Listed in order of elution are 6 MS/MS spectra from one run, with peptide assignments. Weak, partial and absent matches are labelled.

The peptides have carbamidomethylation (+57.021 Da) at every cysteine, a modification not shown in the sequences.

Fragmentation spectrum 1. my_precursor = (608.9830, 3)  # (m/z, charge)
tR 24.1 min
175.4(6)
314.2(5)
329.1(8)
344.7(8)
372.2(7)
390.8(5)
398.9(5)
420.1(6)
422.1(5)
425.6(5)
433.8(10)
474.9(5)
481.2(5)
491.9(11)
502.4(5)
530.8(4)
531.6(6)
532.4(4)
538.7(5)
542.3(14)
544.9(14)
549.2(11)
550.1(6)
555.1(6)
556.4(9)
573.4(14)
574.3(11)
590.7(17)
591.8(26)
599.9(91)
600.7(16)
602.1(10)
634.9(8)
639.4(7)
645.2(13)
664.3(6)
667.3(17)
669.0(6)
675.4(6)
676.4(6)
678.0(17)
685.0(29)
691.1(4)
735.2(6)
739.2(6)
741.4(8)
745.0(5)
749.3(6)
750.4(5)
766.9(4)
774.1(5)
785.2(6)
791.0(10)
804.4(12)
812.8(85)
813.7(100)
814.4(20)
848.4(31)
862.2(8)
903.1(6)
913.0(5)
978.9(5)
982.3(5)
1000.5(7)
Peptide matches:
- AQGSILTNKYAEGYPGR, 70%
- AQGSLLTNKYAEGYPGR, 25%
The I/L forms fit the peaks equally well.
Matched peaks, taking the likeliest candidate:
175.4(6) (unassigned)
314.2(5) (unassigned)
329.1(8) (y3)
344.7(8) (unassigned)
372.2(7) (unassigned)
390.8(5) (unassigned)
398.9(5) (unassigned)
420.1(6) (unassigned)
422.1(5) (unassigned)
425.6(5) (unassigned)
433.8(10) (unassigned)
474.9(5) (unassigned)
481.2(5) (unassigned)
491.9(11) (y4)
502.4(5) (unassigned)
530.8(4) (unassigned)
531.6(6) (unassigned)
532.4(4) (unassigned)
538.7(5) (b10²⁺)
542.3(14) (unassigned)
544.9(14) (unassigned)
549.2(11) (y5)
550.1(6) (unassigned)
555.1(6) (unassigned)
556.4(9) (unassigned)
573.4(14) (unassigned)
574.3(11) (unassigned)
590.7(17) (unassigned)
591.8(26) (unassigned)
599.9(91) (unassigned)
600.7(16) (unassigned)
602.1(10) (unassigned)
634.9(8) (unassigned)
639.4(7) (unassigned)
645.2(13) (unassigned)
664.3(6) (unassigned)
667.3(17) (b13²⁺)
669.0(6) (unassigned)
675.4(6) (unassigned)
676.4(6) (unassigned)
678.0(17) (y6)
685.0(29) (y12²⁺)
691.1(4) (unassigned)
735.2(6) (unassigned)
739.2(6) (unassigned)
741.4(8) (y13²⁺)
745.0(5) (unassigned)
749.3(6) (unassigned)
750.4(5) (unassigned)
766.9(4) (unassigned)
774.1(5) (unassigned)
785.2(6) (b8)
791.0(10) (unassigned)
804.4(12) (y15-H2O²⁺)
812.8(85) (unassigned)
813.7(100) (y15²⁺)
814.4(20) (unassigned)
848.4(31) (unassigned)
862.2(8) (unassigned)
903.1(6) (unassigned)
913.0(5) (unassigned)
978.9(5) (unassigned)
982.3(5) (unassigned)
1000.5(7) (unassigned)

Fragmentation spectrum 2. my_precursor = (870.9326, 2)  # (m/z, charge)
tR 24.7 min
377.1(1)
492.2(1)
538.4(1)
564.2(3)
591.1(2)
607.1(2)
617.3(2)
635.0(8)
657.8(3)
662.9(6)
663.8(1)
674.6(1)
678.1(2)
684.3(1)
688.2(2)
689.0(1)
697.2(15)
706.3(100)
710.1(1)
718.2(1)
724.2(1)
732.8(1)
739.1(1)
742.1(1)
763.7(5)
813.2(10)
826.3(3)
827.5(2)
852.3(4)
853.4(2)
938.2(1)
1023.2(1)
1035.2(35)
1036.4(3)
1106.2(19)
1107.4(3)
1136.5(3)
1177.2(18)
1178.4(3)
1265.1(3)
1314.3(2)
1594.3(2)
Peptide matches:
- DVDPHAAPGYIETVEK, 99%
Calculated monoisotopic mass: 1739.8366 Da | Matched intensity: 83% | Protein match: 2,3-bisphosphoglycerate-independent phosphoglycerate mutase (gpmI, A0A2T5IN72) | Stretches of unproven order: P8-Y10, I11-E12, T13-E15
Matched peaks:
377.1(1) (unassigned)
492.2(1) (unassigned)
538.4(1) (unassigned)
564.2(3) (unassigned)
591.1(2) (unassigned)
607.1(2) (unassigned)
617.3(2) (unassigned)
635.0(8) (b6)
657.8(3) (y12²⁺)
662.9(6) (unassigned)
663.8(1) (unassigned)
674.6(1) (unassigned)
678.1(2) (a7)
684.3(1) (unassigned)
688.2(2) (b7-H2O)
689.0(1) (b7-H2O iso1)
697.2(15) (y13-H2O²⁺)
706.3(100) (y13²⁺)
710.1(1) (unassigned)
718.2(1) (unassigned)
724.2(1) (unassigned)
732.8(1) (unassigned)
739.1(1) (unassigned)
742.1(1) (unassigned)
763.7(5) (y14²⁺)
813.2(10) (y15²⁺)
826.3(3) (unassigned)
827.5(2) (unassigned)
852.3(4) (unassigned)
853.4(2) (unassigned)
938.2(1) (unassigned)
1023.2(1) (b10)
1035.2(35) (y9)
1036.4(3) (y9 iso1)
1106.2(19) (y10)
1107.4(3) (y10 iso1)
1136.5(3) (unassigned)
1177.2(18) (y11)
1178.4(3) (y11 iso1)
1265.1(3) (b12)
1314.3(2) (unassigned)
1594.3(2) (b15)

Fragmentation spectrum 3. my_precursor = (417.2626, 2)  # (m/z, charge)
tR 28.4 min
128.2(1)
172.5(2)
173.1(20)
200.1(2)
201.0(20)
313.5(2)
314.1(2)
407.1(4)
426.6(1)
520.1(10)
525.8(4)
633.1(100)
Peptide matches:
- SIILPYK, 98%
Calculated monoisotopic mass: 832.5058 Da | Matched intensity: 92% | Protein match: Catabolite control protein A (C8U37_109115, A0A2T5IKK2) | Stretches of unproven order: S1-I2, P5-K7
Matched peaks:
128.2(1) (unassigned)
172.5(2) (unassigned)
173.1(20) (a2)
200.1(2) (unassigned)
201.0(20) (b2)
313.5(2) (unassigned)
314.1(2) (b3)
407.1(4) (y3)
426.6(1) (unassigned)
520.1(10) (y4)
525.8(4) (unassigned)
633.1(100) (y5)

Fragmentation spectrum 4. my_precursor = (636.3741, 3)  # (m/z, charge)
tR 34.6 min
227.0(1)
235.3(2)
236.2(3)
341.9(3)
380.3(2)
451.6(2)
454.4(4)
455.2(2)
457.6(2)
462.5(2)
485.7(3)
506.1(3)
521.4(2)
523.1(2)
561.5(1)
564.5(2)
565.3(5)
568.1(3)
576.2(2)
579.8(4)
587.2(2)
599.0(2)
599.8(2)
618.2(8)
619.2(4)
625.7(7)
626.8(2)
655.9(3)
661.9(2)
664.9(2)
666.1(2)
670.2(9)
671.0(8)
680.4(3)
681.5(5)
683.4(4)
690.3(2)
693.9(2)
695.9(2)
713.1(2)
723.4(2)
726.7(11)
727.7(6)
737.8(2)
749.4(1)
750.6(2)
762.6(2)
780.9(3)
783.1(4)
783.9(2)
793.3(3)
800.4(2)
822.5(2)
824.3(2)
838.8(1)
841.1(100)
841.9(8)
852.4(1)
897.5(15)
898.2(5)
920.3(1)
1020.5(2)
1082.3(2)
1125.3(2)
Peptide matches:
- ILDLINEQALKIHTASK, 90%
Calculated monoisotopic mass: 1906.0888 Da | Matched intensity: 48% | Protein match: DEAD-box ATP-dependent RNA helicase CshB (cshB, A0A2T5ILC8) | Stretches of unproven order: N6-K11, I12-K17
Matched peaks:
227.0(1) (unassigned)
235.3(2) (unassigned)
236.2(3) (unassigned)
341.9(3) (b3)
380.3(2) (unassigned)
451.6(2) (unassigned)
454.4(4) (unassigned)
455.2(2) (unassigned)
457.6(2) (unassigned)
462.5(2) (unassigned)
485.7(3) (unassigned)
506.1(3) (unassigned)
521.4(2) (unassigned)
523.1(2) (unassigned)
561.5(1) (unassigned)
564.5(2) (unassigned)
565.3(5) (unassigned)
568.1(3) (b5)
576.2(2) (unassigned)
579.8(4) (unassigned)
587.2(2) (unassigned)
599.0(2) (unassigned)
599.8(2) (unassigned)
618.2(8) (unassigned)
619.2(4) (unassigned)
625.7(7) (unassigned)
626.8(2) (unassigned)
655.9(3) (y6)
661.9(2) (unassigned)
664.9(2) (unassigned)
666.1(2) (unassigned)
670.2(9) (y12²⁺)
671.0(8) (unassigned)
680.4(3) (unassigned)
681.5(5) (unassigned)
683.4(4) (unassigned)
690.3(2) (unassigned)
693.9(2) (unassigned)
695.9(2) (unassigned)
713.1(2) (unassigned)
723.4(2) (unassigned)
726.7(11) (y13²⁺)
727.7(6) (unassigned)
737.8(2) (unassigned)
749.4(1) (unassigned)
750.6(2) (unassigned)
762.6(2) (unassigned)
780.9(3) (unassigned)
783.1(4) (unassigned)
783.9(2) (unassigned)
793.3(3) (unassigned)
800.4(2) (unassigned)
822.5(2) (unassigned)
824.3(2) (unassigned)
838.8(1) (unassigned)
841.1(100) (y15²⁺)
841.9(8) (unassigned)
852.4(1) (unassigned)
897.5(15) (y16²⁺ or y8)
898.2(5) (unassigned)
920.3(1) (unassigned)
1020.5(2) (unassigned)
1082.3(2) (unassigned)
1125.3(2) (unassigned)

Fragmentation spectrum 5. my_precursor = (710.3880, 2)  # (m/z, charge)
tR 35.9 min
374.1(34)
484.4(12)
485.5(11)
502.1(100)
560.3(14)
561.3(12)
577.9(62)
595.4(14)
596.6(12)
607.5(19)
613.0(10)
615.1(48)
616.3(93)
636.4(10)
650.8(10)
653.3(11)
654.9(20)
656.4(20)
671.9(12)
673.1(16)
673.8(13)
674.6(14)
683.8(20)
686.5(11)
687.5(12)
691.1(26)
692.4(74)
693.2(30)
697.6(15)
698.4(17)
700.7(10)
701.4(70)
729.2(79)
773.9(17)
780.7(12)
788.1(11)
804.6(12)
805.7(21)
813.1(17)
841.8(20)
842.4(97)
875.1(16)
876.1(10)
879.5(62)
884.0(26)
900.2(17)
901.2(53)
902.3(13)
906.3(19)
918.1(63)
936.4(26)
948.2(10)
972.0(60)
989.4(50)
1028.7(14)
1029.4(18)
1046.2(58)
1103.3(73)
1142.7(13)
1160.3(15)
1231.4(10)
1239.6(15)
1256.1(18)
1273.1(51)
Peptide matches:
- STQNFLNIQNLK, 99%
Calculated monoisotopic mass: 1418.7518 Da | Matched intensity: 50% | Protein match: Putative NBD/HSP70 family sugar kinase (C8U37_104106, A0A2T5INT3) | Stretches of unproven order: S1-T2, L11-K12
Matched peaks:
374.1(34) (y3)
484.4(12) (unassigned)
485.5(11) (unassigned)
502.1(100) (y4)
560.3(14) (unassigned)
561.3(12) (unassigned)
577.9(62) (b5)
595.4(14) (unassigned)
596.6(12) (unassigned)
607.5(19) (unassigned)
613.0(10) (unassigned)
615.1(48) (y5)
616.3(93) (y10²⁺)
636.4(10) (unassigned)
650.8(10) (unassigned)
653.3(11) (unassigned)
654.9(20) (unassigned)
656.4(20) (unassigned)
671.9(12) (unassigned)
673.1(16) (b6-H2O)
673.8(13) (unassigned)
674.6(14) (unassigned)
683.8(20) (unassigned)
686.5(11) (unassigned)
687.5(12) (unassigned)
691.1(26) (b6)
692.4(74) (unassigned)
693.2(30) (unassigned)
697.6(15) (unassigned)
698.4(17) (unassigned)
700.7(10) (unassigned)
701.4(70) (p-H2O²⁺)
729.2(79) (y6)
773.9(17) (unassigned)
780.7(12) (unassigned)
788.1(11) (b7-NH3)
804.6(12) (unassigned)
805.7(21) (unassigned)
813.1(17) (unassigned)
841.8(20) (unassigned)
842.4(97) (y7)
875.1(16) (unassigned)
876.1(10) (unassigned)
879.5(62) (unassigned)
884.0(26) (unassigned)
900.2(17) (b8-H2O)
901.2(53) (unassigned)
902.3(13) (unassigned)
906.3(19) (unassigned)
918.1(63) (b8)
936.4(26) (unassigned)
948.2(10) (unassigned)
972.0(60) (unassigned)
989.4(50) (y8)
1028.7(14) (unassigned)
1029.4(18) (unassigned)
1046.2(58) (b9)
1103.3(73) (y9)
1142.7(13) (unassigned)
1160.3(15) (b10)
1231.4(10) (y10)
1239.6(15) (unassigned)
1256.1(18) (unassigned)
1273.1(51) (unassigned)

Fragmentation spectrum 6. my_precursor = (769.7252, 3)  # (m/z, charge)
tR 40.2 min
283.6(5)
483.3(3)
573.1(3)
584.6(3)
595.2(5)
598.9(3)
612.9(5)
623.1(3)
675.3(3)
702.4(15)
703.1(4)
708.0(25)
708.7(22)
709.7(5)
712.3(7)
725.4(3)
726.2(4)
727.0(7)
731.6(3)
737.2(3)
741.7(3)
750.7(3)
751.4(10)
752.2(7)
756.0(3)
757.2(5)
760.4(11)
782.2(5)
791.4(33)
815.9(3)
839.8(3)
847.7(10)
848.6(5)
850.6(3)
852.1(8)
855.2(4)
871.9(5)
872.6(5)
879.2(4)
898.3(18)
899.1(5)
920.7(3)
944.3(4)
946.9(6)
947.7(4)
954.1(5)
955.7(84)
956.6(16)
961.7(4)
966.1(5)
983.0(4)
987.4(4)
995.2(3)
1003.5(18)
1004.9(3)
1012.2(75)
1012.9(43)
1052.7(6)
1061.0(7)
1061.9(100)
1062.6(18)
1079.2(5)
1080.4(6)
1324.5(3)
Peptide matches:
- AIVIDTLEQEETEIDKM[+15.9949]ASR, 90%
Calculated monoisotopic mass: 2306.1312 Da | Matched intensity: 55% | Protein match: DNA-binding transcriptional regulator LsrR (DeoR family) (C8U37_11149, A0A2T5IJE7) | Stretches of unproven order: A1-I2, E10-D15, K16-R20
Matched peaks:
283.6(5) (unassigned)
483.3(3) (unassigned)
573.1(3) (unassigned)
584.6(3) (unassigned)
595.2(5) (unassigned)
598.9(3) (unassigned)
612.9(5) (unassigned)
623.1(3) (unassigned)
675.3(3) (unassigned)
702.4(15) (y18-H2O³⁺)
703.1(4) (unassigned)
708.0(25) (unassigned)
708.7(22) (y18³⁺)
709.7(5) (unassigned)
712.3(7) (unassigned)
725.4(3) (unassigned)
726.2(4) (unassigned)
727.0(7) (y12²⁺)
731.6(3) (unassigned)
737.2(3) (unassigned)
741.7(3) (unassigned)
750.7(3) (unassigned)
751.4(10) (unassigned)
752.2(7) (unassigned)
756.0(3) (unassigned)
757.2(5) (unassigned)
760.4(11) (unassigned)
782.2(5) (unassigned)
791.4(33) (y13²⁺)
815.9(3) (unassigned)
839.8(3) (unassigned)
847.7(10) (y14²⁺)
848.6(5) (unassigned)
850.6(3) (b15²⁺)
852.1(8) (unassigned)
855.2(4) (unassigned)
871.9(5) (unassigned)
872.6(5) (unassigned)
879.2(4) (unassigned)
898.3(18) (y15²⁺)
899.1(5) (unassigned)
920.7(3) (unassigned)
944.3(4) (unassigned)
946.9(6) (unassigned)
947.7(4) (unassigned)
954.1(5) (unassigned)
955.7(84) (y16²⁺)
956.6(16) (unassigned)
961.7(4) (unassigned)
966.1(5) (unassigned)
983.0(4) (unassigned)
987.4(4) (unassigned)
995.2(3) (unassigned)
1003.5(18) (y17-H2O²⁺)
1004.9(3) (unassigned)
1012.2(75) (y17²⁺)
1012.9(43) (unassigned)
1052.7(6) (unassigned)
1061.0(7) (unassigned)
1061.9(100) (y18²⁺)
1062.6(18) (unassigned)
1079.2(5) (unassigned)
1080.4(6) (unassigned)
1324.5(3) (y11)

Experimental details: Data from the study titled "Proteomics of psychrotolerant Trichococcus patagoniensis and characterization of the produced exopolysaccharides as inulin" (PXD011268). organism=Trichococcus patagoniensis. Conditions of this sample: strain: DSM 18806T; material: cells; treatment: growth at 0 °C; extract: French press lysate, in-gel tryptic digest; fraction: gel slice c. Proteolysis was carried out with trypsin. These are CID spectra acquired on LTQ Orbitrap. Fragments were measured at unit resolution, so match them within 0.5 m/z.